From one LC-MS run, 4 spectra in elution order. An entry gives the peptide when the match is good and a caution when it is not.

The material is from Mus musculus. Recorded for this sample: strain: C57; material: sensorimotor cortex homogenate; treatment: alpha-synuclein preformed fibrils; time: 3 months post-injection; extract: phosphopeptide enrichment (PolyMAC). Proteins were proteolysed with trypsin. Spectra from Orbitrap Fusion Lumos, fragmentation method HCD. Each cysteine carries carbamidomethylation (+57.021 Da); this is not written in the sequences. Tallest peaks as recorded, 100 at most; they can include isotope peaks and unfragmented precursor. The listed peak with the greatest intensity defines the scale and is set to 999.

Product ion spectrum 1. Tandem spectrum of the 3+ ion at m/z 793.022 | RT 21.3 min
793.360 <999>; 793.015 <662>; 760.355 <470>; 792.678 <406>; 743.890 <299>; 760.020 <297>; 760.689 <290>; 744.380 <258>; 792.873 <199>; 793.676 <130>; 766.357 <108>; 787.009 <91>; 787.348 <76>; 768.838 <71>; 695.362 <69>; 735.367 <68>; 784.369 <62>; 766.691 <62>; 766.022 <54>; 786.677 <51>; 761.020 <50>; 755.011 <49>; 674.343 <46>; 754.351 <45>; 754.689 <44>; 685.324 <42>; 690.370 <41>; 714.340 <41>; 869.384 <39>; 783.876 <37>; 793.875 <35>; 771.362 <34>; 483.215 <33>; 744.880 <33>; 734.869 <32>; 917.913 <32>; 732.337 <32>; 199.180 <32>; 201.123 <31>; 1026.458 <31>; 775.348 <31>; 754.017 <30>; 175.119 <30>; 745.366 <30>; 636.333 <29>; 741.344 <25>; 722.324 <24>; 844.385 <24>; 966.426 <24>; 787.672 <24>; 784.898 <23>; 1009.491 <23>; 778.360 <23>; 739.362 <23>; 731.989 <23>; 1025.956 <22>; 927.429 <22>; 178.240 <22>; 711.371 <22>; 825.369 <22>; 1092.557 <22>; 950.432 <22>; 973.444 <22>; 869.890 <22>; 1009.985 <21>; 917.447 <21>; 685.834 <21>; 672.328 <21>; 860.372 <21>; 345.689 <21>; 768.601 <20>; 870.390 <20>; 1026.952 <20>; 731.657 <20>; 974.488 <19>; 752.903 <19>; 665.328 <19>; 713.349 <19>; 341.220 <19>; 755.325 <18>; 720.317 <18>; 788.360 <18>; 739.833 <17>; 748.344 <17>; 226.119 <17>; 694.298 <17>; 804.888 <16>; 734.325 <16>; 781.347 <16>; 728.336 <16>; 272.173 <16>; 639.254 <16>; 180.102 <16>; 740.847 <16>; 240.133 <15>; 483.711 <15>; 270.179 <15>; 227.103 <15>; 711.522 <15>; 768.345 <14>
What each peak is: y1 +R (175.12), y6 (694.30), y8^2 +RD (483.22), y13^2 (740.85), y14^2 +Q (804.89), y15^2 +E (869.38), b2 +LS (201.12), b5 +RS[+79.9663]D (639.25), b13^2 (784.37), y13-17^2 (732.34), y16-18^2 (917.91), b13-98^2 (735.37), b13-18^2 (775.35), p-98^3 (760.02), p-18^3 (786.68), p-17^3 (787.01), p^3 (792.68), y13^2 isotope (741.34), p-98^3 isotope (760.36), p-98^3 2nd isotope (760.69), p-98^3 3rd isotope (761.02), p-17^3 isotope (787.35), p^3 isotope (793.02), y15^2 isotope (869.89), y15^2 2nd isotope (870.39)
Rank 1: LSRS[+79.9663]DEQLSSLDRDSGQCSR as its M+1 isotope
Assignment confidence: 0.40
Close rivals: LS[+79.9663]RSDEQLSSLDRDSGQCSR as its M+1 isotope (prob. 0.20)
Observed mass: 2376.044 Da (M+1 peak)

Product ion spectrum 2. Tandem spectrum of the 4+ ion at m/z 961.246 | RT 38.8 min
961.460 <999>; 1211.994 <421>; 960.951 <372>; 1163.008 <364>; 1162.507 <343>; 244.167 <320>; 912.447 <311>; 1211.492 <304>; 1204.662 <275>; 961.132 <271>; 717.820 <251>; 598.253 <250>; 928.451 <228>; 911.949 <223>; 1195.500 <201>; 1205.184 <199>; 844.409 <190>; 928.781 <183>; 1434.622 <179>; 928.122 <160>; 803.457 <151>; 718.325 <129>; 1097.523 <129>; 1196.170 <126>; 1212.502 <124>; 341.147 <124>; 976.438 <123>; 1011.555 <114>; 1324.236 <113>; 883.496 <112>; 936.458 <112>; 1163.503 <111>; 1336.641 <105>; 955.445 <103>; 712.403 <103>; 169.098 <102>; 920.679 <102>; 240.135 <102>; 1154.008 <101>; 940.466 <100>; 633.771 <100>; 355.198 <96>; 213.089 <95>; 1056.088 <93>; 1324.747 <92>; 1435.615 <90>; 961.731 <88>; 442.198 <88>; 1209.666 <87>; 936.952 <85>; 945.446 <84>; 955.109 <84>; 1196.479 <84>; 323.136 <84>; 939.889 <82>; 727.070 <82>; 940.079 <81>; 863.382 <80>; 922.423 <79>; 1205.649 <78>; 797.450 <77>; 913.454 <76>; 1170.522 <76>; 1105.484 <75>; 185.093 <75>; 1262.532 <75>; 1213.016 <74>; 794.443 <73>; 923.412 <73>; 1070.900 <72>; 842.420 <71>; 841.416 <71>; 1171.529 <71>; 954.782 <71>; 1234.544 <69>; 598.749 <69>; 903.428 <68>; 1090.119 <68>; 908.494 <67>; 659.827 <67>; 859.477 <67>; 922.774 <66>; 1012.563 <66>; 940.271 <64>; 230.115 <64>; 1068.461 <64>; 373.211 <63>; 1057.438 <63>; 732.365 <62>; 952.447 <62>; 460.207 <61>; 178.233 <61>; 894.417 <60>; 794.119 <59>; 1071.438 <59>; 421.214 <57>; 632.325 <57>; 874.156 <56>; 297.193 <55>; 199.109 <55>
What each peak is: y2 +PK (244.17), y3 +E (373.21), y6 +ATS (632.33), y8 +PD (844.41), y11 +PS[+79.9663]S (1195.50), y11^2 (598.25), y12^2 +A (633.77), y14 +PA (1434.62), y14^2 (717.82), y26^3 (903.43), b7 (712.40), b15^2 (794.44), b20^2 (1056.09), b23^2 +PTV (1204.66), b23^3 (803.46), b25^3 +PA (859.48), b26^2 +A (1324.24), b31^3 (1070.90), y3-18 (355.20), y11-98 (1097.52), y14-98 (1336.64), b19-18^2 (1011.56), b23-17^2 (1196.17), internal PAA (240.14), internal PAK (297.19), y11^2 isotope (598.75), y14^2 isotope (718.33), b26^2 isotope (1324.75), y14 isotope (1435.62)
Rank 1: KTPAKADPVLLN[+0.9840]NHSNLKPAPTVPAAPS[+79.9663]SPDATSEPK
Assignment confidence: 0.40
Close rivals: KTPAKADPVLLNN[+0.9840]HSNLKPAPTVPAAPS[+79.9663]SPDATSEPK (prob. 0.30); KTPAKADPVLLNNHSN[+0.9840]LKPAPTVPAAPS[+79.9663]SPDATSEPK (prob. 0.10)
Species: Mus musculus
Observed mass: 3840.955 Da

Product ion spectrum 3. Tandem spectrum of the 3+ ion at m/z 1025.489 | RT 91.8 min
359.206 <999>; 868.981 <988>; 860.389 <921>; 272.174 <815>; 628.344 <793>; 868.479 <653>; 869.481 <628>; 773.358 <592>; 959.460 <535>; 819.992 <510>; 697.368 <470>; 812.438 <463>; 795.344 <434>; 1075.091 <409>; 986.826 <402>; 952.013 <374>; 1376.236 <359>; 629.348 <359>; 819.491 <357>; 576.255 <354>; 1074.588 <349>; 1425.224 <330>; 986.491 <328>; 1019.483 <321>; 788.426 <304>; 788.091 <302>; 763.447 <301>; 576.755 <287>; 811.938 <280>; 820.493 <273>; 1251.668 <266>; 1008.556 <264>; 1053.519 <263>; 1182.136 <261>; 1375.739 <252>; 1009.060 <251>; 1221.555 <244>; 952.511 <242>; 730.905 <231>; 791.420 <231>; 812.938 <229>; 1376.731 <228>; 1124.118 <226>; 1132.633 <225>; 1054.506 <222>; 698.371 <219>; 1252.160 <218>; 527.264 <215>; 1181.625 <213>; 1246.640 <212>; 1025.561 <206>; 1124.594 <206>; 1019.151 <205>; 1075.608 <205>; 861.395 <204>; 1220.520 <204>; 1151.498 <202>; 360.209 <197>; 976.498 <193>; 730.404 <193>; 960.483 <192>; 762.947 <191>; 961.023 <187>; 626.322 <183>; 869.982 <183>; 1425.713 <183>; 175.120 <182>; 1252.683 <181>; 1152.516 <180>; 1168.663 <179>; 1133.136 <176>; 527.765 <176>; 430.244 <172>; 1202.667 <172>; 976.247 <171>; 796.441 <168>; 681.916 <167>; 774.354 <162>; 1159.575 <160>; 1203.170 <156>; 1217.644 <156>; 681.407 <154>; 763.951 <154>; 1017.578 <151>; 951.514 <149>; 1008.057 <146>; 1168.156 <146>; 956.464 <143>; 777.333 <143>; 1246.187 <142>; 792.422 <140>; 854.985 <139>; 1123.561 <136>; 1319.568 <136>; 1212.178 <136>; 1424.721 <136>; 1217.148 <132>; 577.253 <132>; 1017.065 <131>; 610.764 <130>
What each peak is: none
Rank 1: no peptide assigned
Observed mass: 3073.445 Da

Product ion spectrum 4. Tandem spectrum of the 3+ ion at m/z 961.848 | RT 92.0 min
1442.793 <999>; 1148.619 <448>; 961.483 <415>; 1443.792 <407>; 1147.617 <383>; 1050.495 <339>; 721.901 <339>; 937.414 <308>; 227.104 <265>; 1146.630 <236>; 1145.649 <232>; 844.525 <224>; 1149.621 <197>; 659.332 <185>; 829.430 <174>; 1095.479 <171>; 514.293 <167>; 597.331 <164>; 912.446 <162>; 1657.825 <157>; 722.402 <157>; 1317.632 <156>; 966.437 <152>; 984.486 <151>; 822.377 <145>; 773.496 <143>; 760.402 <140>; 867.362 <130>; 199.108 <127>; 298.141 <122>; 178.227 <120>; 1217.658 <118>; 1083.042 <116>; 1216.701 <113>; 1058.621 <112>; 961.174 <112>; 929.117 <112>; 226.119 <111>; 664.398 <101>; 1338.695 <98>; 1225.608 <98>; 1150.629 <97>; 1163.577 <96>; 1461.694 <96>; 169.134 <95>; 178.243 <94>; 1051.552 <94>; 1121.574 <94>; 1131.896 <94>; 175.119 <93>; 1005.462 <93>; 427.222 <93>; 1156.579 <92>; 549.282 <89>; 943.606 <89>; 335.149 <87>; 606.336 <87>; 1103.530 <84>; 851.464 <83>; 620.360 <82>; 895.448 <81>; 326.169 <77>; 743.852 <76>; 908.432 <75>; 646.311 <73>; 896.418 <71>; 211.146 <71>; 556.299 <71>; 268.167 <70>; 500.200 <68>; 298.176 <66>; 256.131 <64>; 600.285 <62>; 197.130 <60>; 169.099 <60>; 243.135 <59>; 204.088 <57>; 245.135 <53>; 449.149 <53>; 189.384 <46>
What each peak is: y1 +R (175.12), y7 (773.50), y8 +A (844.53), y9 +V (943.61), y10 +D (1058.62), y11 +S (1145.65), y12 +A (1216.70), y14 +PE (1442.79), y14^2 (721.90), b6 (620.36), b5-18^2 (245.14), b8-98 (760.40), b9-18 (937.41), b11-98^2 (514.29), internal PGL (268.17), internal PEA (298.14), internal PEASD (500.20), y14^2 isotope (722.40), y14 isotope (1443.79)
Rank 1: GLAHQLAS[+79.9663]PGLTTLPEASDVASITLALR as its M+1 isotope
Assignment confidence: 0.80
Close rivals: GLAHQLASPGLTT[+79.9663]LPEASDVASITLALR as its M+1 isotope (prob. 0.05)
Species: Mus musculus
Observed mass: 2882.522 Da (M+1 peak)